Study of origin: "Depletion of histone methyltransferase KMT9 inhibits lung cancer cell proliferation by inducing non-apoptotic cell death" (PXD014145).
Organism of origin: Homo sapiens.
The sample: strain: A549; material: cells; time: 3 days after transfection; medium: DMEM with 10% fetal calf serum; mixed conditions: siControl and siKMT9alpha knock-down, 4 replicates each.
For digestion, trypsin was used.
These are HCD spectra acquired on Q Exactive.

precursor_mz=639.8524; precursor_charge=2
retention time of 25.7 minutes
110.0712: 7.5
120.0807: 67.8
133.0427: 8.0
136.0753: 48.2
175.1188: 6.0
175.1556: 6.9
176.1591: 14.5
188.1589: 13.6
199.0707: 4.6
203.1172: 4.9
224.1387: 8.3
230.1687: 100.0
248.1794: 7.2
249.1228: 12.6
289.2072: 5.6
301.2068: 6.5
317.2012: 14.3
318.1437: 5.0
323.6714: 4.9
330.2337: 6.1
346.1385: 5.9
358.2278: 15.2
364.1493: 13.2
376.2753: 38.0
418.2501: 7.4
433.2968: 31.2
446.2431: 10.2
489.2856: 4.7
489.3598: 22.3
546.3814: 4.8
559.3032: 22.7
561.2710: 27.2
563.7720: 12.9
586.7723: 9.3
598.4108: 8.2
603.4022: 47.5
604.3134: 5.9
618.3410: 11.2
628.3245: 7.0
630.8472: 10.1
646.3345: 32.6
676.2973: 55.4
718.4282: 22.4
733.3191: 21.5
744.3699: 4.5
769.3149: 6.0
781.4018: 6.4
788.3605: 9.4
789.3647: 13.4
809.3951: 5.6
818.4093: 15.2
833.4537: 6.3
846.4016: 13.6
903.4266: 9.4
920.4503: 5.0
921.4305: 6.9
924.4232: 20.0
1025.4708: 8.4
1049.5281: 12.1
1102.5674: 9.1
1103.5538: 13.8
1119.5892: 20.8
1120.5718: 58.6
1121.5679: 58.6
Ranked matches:
1) [+229.1629]-SEDDGIGK[+229.1629] - firm
Modifications: a TMT 6/10/11-plex tag on the N-terminus and a TMT 6/10/11-plex tag on K8
Molecular formula: C48[13C]8H93N11[15N]2O20
Calculated mass: 1277.6869 Da
Explained intensity: 40%
Backbone bonds with an ion: 7 of 7
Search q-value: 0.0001
Source protein: Ubiquitin-conjugating enzyme E2 Q1 (UBE2Q1, Q7Z7E8)
Protein positions: 217-224
Species: Homo sapiens
Neutral mass: 1277.690 Da
Order not shown by the fragments: none
Marked peaks: cleaved tag (230.1687), a1 (289.2072), b1 (317.2012), y1 (376.2753), a2 (418.2501), y2 (433.2968), b2 (446.2431), y3 (546.3814), b3 (561.2710), y4 (603.4022), p-H2O++ (630.8472), b4 (676.2973), y5 (718.4282), b5 (733.3191), a6 (818.4093), y6 (833.4537), b6 (846.4016), b7 (903.4266)